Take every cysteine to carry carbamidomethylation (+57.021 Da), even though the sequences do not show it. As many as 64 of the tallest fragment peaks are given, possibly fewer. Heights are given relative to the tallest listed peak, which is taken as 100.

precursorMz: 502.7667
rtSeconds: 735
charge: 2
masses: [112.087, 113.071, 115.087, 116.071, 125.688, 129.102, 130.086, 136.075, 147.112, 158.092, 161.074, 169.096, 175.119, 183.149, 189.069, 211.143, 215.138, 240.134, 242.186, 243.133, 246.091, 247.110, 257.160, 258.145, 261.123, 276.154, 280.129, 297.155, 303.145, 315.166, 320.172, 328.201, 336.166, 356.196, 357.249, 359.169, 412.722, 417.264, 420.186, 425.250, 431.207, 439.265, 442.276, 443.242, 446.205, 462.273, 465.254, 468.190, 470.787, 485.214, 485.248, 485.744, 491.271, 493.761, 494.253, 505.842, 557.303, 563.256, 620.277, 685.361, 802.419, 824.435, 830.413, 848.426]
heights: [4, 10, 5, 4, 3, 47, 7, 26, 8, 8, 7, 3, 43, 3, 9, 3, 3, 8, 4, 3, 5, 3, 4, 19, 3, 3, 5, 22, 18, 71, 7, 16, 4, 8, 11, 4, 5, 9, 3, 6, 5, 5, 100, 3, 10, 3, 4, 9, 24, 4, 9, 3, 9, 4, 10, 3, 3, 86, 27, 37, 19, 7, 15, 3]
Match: YRGADGPLR
Chance of being right: 99%
Alternative assignments: none found
Calculated monoisotopic mass: 1003.5199 Da
Mass error: -1.1 ppm
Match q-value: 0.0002
Protein: Choline dehydrogenase, mitochondrial (CHDH, Q8NE62)
Residues: 180-188
Measured neutral mass: 1003.519 Da
Stretches of unproven order: Y1-R2, G3-A4
Annotated peaks:
112.087,immonium R-NH3
136.075,immonium Y
158.092,y1-NH3
175.119,y1
183.149,internal PL-CO
211.143,internal PL
303.145,b2-NH3
320.172,b2
359.169,b7++
412.722,y8-NH3++
425.250,y4-NH3
431.207,b4-NH3
442.276,y4
493.761,p-H2O++
494.253,p-NH3++
557.303,y5
563.256,b5
620.277,b6
685.361,y7
802.419,a8
824.435,y8-NH3
830.413,b8

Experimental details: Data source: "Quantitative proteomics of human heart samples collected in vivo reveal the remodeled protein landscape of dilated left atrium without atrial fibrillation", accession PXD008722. The biological source of the sample is Homo sapiens. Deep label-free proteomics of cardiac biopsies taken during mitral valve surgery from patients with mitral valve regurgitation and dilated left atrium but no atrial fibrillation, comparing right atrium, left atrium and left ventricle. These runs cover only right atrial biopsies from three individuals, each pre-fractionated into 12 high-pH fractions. Sample conditions: material: right atrium biopsy; clinical group: mitral valve regurgitation; fraction: 11. The enzyme used for digestion was trypsin. Tandem mass spectra were obtained on Q Exactive by means of HCD fragmentation.